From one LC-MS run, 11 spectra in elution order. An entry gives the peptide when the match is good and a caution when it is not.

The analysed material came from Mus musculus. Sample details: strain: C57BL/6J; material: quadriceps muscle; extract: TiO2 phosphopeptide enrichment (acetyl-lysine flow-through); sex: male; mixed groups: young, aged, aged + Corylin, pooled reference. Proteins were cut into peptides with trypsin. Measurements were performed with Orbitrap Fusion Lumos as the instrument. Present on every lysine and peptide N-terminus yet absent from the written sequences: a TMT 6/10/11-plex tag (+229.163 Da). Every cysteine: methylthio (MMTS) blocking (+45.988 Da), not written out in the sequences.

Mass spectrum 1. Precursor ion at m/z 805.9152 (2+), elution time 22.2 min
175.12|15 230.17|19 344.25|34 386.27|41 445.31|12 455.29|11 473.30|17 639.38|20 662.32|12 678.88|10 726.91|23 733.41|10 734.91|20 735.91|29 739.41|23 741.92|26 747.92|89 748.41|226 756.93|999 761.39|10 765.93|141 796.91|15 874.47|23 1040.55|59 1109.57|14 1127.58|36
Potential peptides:
* RSPS[Phospho]IVTSNQGR (prob. 0.85)
* RS[Phospho]PSIVTSNQGR (prob. 0.10)
The site of the modification is ambiguous.
Peak labels (top candidate):
175.12|15[y(1)] 230.17|19[cleaved tag] 344.25|34[none] 386.27|41[b(1)] 445.31|12[a(2)] 455.29|11[b(2)-18] 473.30|17[b(2)] 639.38|20[b(4)-98] 662.32|12[y(6)] 678.88|10[none] 726.91|23[none] 733.41|10[none] 734.91|20[none] 735.91|29[none] 739.41|23[none] 741.92|26[none] 747.92|89[none] 748.41|226[none] 756.93|999[parent-98^2] 761.39|10[y(7)] 765.93|141[none] 796.91|15[parent-18^2] 874.47|23[y(8)] 1040.55|59[y(10)-98] 1109.57|14[none] 1127.58|36[y(11)-98]

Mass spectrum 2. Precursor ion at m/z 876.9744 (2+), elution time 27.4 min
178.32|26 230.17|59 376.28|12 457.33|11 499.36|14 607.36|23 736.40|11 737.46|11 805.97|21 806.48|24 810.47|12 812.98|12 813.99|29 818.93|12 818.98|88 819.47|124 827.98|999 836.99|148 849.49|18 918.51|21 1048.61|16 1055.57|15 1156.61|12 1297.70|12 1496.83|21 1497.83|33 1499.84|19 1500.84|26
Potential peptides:
* LRTHS[Phospho]IESSGK (prob. 0.99)
Peak labels:
178.32|26[none] 230.17|59[cleaved tag] 376.28|12[y(1)] 457.33|11[none] 499.36|14[b(2)] 607.36|23[y(4)] 736.40|11[y(5)] 737.46|11[b(4)] 805.97|21[none] 806.48|24[b(5)-98] 810.47|12[none] 812.98|12[none] 813.99|29[none] 818.93|12[none] 818.98|88[none] 819.47|124[none] 827.98|999[parent-98^2] 836.99|148[none] 849.49|18[y(6)] 918.51|21[y(7)-98] 1048.61|16[b(7)-98] 1055.57|15[y(8)-98] 1156.61|12[y(9)-98] 1297.70|12[none] 1496.83|21[none] 1497.83|33[none] 1499.84|19[none] 1500.84|26[none]

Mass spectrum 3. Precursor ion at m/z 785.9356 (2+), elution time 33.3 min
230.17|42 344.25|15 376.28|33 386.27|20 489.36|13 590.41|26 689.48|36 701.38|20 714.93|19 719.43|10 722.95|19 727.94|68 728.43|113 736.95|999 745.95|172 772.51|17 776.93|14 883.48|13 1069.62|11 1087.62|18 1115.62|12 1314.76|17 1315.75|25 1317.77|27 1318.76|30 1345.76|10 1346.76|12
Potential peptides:
* REGET[Phospho]VTLK (prob. 0.99)
Peak labels:
230.17|42[cleaved tag] 344.25|15[none] 376.28|33[y(1)] 386.27|20[b(1)] 489.36|13[y(2)] 590.41|26[y(3)] 689.48|36[y(4)] 701.38|20[b(4)] 714.93|19[none] 719.43|10[none] 722.95|19[none] 727.94|68[none] 728.43|113[none] 736.95|999[parent-98^2] 745.95|172[none] 772.51|17[y(5)-98] 776.93|14[parent-18^2] 883.48|13[b(6)-98] 1069.62|11[none] 1087.62|18[y(8)-98] 1115.62|12[none] 1314.76|17[none] 1315.75|25[none] 1317.77|27[none] 1318.76|30[none] 1345.76|10[none] 1346.76|12[none]

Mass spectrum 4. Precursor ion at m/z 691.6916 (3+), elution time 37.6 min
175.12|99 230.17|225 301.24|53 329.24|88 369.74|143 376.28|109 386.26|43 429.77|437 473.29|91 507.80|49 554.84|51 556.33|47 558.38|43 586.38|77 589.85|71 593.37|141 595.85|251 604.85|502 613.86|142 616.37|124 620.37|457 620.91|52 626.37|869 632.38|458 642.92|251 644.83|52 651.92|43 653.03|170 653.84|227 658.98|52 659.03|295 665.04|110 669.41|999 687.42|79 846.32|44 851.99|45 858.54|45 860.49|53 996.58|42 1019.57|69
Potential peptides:
* VGSLT[Phospho]PPSS[Phospho]PKTQR (prob. 0.85)
* VGSLT[Phospho]PPS[Phospho]SPKTQR (prob. 0.15)
The site of the modification is ambiguous.
Peak labels (top candidate):
175.12|99[y(1)] 230.17|225[cleaved tag] 301.24|53[a(1)] 329.24|88[b(1)] 369.74|143[none] 376.28|109[none] 386.26|43[b(2)] 429.77|437[y(5)^2] 473.29|91[b(3)] 507.80|49[y(7)-98^2] 554.84|51[none] 556.33|47[y(8)-98^2] 558.38|43[a(4)] 586.38|77[b(4)] 589.85|71[none] 593.37|141[none] 595.85|251[none] 604.85|502[y(9)-98^2] 613.86|142[none] 616.37|124[none] 620.37|457[none] 620.91|52[none] 626.37|869[none] 632.38|458[none] 642.92|251[none] 644.83|52[y(9)-18^2] 651.92|43[none] 653.03|170[none] 653.84|227[y(9)^2] 658.98|52[none] 659.03|295[parent-98^3] 665.04|110[none] 669.41|999[b(5)-98] 687.42|79[none] 846.32|44[none] 851.99|45[none] 858.54|45[y(5)] 860.49|53[none] 996.58|42[none] 1019.57|69[none]

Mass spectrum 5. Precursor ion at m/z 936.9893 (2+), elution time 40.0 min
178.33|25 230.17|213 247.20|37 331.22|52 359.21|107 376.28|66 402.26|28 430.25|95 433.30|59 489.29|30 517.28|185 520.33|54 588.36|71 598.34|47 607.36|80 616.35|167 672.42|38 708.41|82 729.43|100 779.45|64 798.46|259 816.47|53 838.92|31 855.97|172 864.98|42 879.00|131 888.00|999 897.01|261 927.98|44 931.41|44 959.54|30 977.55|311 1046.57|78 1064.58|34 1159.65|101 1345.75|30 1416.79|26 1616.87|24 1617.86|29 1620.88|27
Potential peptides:
* EASVLS[Phospho]PTATSSGK (prob. 0.98)
Peak labels:
178.33|25[none] 230.17|213[cleaved tag] 247.20|37[none] 331.22|52[a(1)] 359.21|107[b(1)] 376.28|66[y(1)] 402.26|28[a(2)] 430.25|95[b(2)] 433.30|59[y(2)] 489.29|30[a(3)] 517.28|185[b(3)] 520.33|54[y(3)] 588.36|71[a(4)] 598.34|47[b(4)-18] 607.36|80[y(4)] 616.35|167[b(4)] 672.42|38[none] 708.41|82[y(5)] 729.43|100[b(5)] 779.45|64[y(6)] 798.46|259[b(6)-98] 816.47|53[none] 838.92|31[none] 855.97|172[none] 864.98|42[none] 879.00|131[none] 888.00|999[parent-98^2] 897.01|261[none] 927.98|44[parent-18^2] 931.41|44[none] 959.54|30[y(8)-18] 977.55|311[y(8)] 1046.57|78[y(9)-98] 1064.58|34[none] 1159.65|101[y(10)-98] 1345.75|30[y(12)-98] 1416.79|26[y(13)-98] 1616.87|24[none] 1617.86|29[none] 1620.88|27[none]

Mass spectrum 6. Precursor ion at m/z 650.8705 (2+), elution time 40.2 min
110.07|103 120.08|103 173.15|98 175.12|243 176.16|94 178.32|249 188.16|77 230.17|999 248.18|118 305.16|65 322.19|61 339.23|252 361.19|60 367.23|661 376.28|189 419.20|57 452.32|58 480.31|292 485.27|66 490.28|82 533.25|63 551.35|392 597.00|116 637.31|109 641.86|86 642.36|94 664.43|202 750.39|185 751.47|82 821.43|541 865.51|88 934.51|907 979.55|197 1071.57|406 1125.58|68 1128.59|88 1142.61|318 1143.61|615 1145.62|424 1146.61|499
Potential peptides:
* HLALSNNFR (prob. 0.99)
Peak labels:
110.07|103[H immonium] 120.08|103[F immonium] 173.15|98[none] 175.12|243[y(1)] 176.16|94[none] 178.32|249[none] 188.16|77[none] 230.17|999[cleaved tag] 248.18|118[none] 305.16|65[y(2)-17] 322.19|61[y(2)] 339.23|252[a(1)] 361.19|60[none] 367.23|661[b(1)] 376.28|189[none] 419.20|57[y(3)-17] 452.32|58[a(2)] 480.31|292[b(2)] 485.27|66[none] 490.28|82[b(7)^2] 533.25|63[y(4)-17] 551.35|392[b(3)] 597.00|116[none] 637.31|109[y(5)] 641.86|86[parent-18^2] 642.36|94[parent-17^2] 664.43|202[b(4)] 750.39|185[y(6)] 751.47|82[b(5)] 821.43|541[y(7)] 865.51|88[b(6)] 934.51|907[y(8)] 979.55|197[b(7)] 1071.57|406[none] 1125.58|68[none] 1128.59|88[none] 1142.61|318[none] 1143.61|615[none] 1145.62|424[none] 1146.61|499[none]

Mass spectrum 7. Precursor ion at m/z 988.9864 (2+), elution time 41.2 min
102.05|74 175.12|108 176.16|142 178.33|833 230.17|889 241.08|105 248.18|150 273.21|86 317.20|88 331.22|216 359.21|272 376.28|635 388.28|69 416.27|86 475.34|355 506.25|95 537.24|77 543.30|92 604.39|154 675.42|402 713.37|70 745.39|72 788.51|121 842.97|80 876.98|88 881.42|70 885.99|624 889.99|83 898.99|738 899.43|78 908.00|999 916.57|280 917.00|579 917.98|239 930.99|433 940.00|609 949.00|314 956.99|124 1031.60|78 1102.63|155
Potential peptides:
* EM[Oxidation]T[Phospho]TSADQIAEVK (prob. 0.60)
* EM[Oxidation]TT[Phospho]SADQIAEVK (prob. 0.25)
* EM[Oxidation]TTS[Phospho]ADQIAEVK (prob. 0.10)
The site of the modification is ambiguous.
Peak labels (top candidate):
102.05|74[E immonium] 175.12|108[none] 176.16|142[none] 178.33|833[none] 230.17|889[cleaved tag] 241.08|105[none] 248.18|150[none] 273.21|86[none] 317.20|88[none] 331.22|216[a(1)] 359.21|272[b(1)] 376.28|635[y(1)] 388.28|69[none] 416.27|86[none] 475.34|355[y(2)] 506.25|95[b(2)] 537.24|77[none] 543.30|92[none] 604.39|154[y(3)] 675.42|402[y(4)] 713.37|70[none] 745.39|72[none] 788.51|121[y(5)] 842.97|80[none] 876.98|88[none] 881.42|70[none] 885.99|624[none] 889.99|83[none] 898.99|738[none] 899.43|78[none] 908.00|999[none] 916.57|280[y(6)] 917.00|579[none] 917.98|239[none] 930.99|433[none] 940.00|609[parent-98^2] 949.00|314[none] 956.99|124[parent-64^2] 1031.60|78[y(7)] 1102.63|155[y(8)]

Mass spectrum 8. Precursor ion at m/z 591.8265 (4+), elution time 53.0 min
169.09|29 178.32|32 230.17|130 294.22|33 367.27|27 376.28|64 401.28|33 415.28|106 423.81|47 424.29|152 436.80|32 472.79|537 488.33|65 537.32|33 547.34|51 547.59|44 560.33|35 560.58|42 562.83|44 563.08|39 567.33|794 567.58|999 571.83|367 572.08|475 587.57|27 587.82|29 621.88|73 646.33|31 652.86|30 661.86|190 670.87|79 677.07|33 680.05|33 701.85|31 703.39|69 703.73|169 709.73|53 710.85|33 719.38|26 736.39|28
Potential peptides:
* KLEDECS[Phospho]ELKK (prob. 0.99)
Peak labels:
169.09|29[none] 178.32|32[none] 230.17|130[cleaved tag] 294.22|33[b(1)^2] 367.27|27[y(2)^2] 376.28|64[y(1)] 401.28|33[none] 415.28|106[b(3)^2] 423.81|47[y(3)^2] 424.29|152[none] 436.80|32[none] 472.79|537[b(4)^2] 488.33|65[y(4)^2] 537.32|33[b(5)^2] 547.34|51[none] 547.59|44[none] 560.33|35[none] 560.58|42[none] 562.83|44[y(5)-18^2] 563.08|39[none] 567.33|794[parent-98^4] 567.58|999[parent-98^4 isotope] 571.83|367[y(5)^2] 572.08|475[none] 587.57|27[parent-17^4] 587.82|29[parent-17^4 isotope] 621.88|73[none] 646.33|31[y(6)^2] 652.86|30[none] 661.86|190[y(7)-98^2] 670.87|79[none] 677.07|33[none] 680.05|33[none] 701.85|31[y(7)-18^2] 703.39|69[none] 703.73|169[none] 709.73|53[none] 710.85|33[y(7)^2] 719.38|26[y(8)-98^2] 736.39|28[none]

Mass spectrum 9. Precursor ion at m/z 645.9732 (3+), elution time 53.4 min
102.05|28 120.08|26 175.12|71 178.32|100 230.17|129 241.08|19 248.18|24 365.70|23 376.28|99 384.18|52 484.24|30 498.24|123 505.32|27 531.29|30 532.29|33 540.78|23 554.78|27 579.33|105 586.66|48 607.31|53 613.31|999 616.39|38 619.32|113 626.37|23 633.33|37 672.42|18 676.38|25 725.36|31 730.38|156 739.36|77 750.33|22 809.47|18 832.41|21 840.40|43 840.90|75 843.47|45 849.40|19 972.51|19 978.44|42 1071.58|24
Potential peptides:
* YCS[Phospho]RVEIPSGQVSR (prob. 0.99)
Peak labels:
102.05|28[E immonium] 120.08|26[none] 175.12|71[y(1)] 178.32|100[none] 230.17|129[cleaved tag] 241.08|19[none] 248.18|24[none] 365.70|23[y(7)^2] 376.28|99[none] 384.18|52[b(4)-98^2] 484.24|30[none] 498.24|123[b(6)-98^2] 505.32|27[none] 531.29|30[none] 532.29|33[none] 540.78|23[none] 554.78|27[b(7)-98^2] 579.33|105[none] 586.66|48[none] 607.31|53[none] 613.31|999[parent-98^3] 616.39|38[none] 619.32|113[none] 626.37|23[none] 633.33|37[y(6)] 672.42|18[none] 676.38|25[none] 725.36|31[none] 730.38|156[y(7)] 739.36|77[b(11)-98^2] 750.33|22[none] 809.47|18[none] 832.41|21[b(13)-98^2] 840.40|43[none] 840.90|75[none] 843.47|45[y(8)] 849.40|19[none] 972.51|19[y(9)] 978.44|42[none] 1071.58|24[y(10)]

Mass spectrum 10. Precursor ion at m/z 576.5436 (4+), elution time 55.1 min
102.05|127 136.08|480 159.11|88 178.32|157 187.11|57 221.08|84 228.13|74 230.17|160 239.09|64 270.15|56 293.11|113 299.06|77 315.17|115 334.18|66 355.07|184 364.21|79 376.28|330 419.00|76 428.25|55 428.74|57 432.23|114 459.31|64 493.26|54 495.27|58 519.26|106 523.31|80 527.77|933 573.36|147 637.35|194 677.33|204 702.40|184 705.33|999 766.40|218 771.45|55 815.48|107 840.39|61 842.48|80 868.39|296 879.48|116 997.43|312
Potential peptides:
* SDSGEYELSVQIENM[Oxidation]K (prob. 0.99)
Peak labels:
102.05|127[E immonium] 136.08|480[Y immonium] 159.11|88[int. SV-28] 178.32|157[none] 187.11|57[int. SV] 221.08|84[none] 228.13|74[int. VQ] 230.17|160[cleaved tag] 239.09|64[none] 270.15|56[none] 293.11|113[int. EY] 299.06|77[none] 315.17|115[int. SVQ] 334.18|66[none] 355.07|184[none] 364.21|79[none] 376.28|330[y(1)] 419.00|76[none] 428.25|55[int. LSVQ] 428.74|57[none] 432.23|114[b(2)] 459.31|64[y(2)-64] 493.26|54[none] 495.27|58[y(6)-18^2] 519.26|106[b(3)] 523.31|80[y(2)] 527.77|933[none] 573.36|147[y(3)-64] 637.35|194[y(3)] 677.33|204[a(5)] 702.40|184[y(4)-64] 705.33|999[b(5)] 766.40|218[y(4)] 771.45|55[none] 815.48|107[y(5)-64] 840.39|61[a(6)] 842.48|80[none] 868.39|296[b(6)] 879.48|116[y(5)] 997.43|312[b(7)]

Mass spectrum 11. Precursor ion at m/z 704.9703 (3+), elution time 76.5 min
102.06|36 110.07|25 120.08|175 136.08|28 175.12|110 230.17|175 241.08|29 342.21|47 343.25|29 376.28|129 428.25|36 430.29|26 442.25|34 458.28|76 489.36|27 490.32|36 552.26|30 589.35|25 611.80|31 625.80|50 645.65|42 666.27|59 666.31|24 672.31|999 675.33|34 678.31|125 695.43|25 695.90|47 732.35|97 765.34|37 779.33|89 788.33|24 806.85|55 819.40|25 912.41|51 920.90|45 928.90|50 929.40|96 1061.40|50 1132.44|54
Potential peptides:
* LDS[Phospho]RAEACFVNCVER (prob. 0.99)
Peak labels:
102.06|36[E immonium] 110.07|25[none] 120.08|175[F immonium] 136.08|28[none] 175.12|110[y(1)] 230.17|175[cleaved tag] 241.08|29[none] 342.21|47[b(4)-98^2] 343.25|29[b(1)] 376.28|129[none] 428.25|36[none] 430.29|26[a(2)] 442.25|34[b(6)-98^2] 458.28|76[b(2)] 489.36|27[none] 490.32|36[none] 552.26|30[b(8)-98^2] 589.35|25[none] 611.80|31[none] 625.80|50[b(9)-98^2] 645.65|42[none] 666.27|59[y(5)] 666.31|24[none] 672.31|999[parent-98^3] 675.33|34[b(10)-98^2] 678.31|125[none] 695.43|25[none] 695.90|47[none] 732.35|97[b(11)-98^2] 765.34|37[y(6)] 779.33|89[y(13)-98^2] 788.33|24[none] 806.85|55[b(12)-98^2] 819.40|25[none] 912.41|51[y(7)] 920.90|45[b(14)-98^2] 928.90|50[none] 929.40|96[none] 1061.40|50[y(8)] 1132.44|54[y(9)]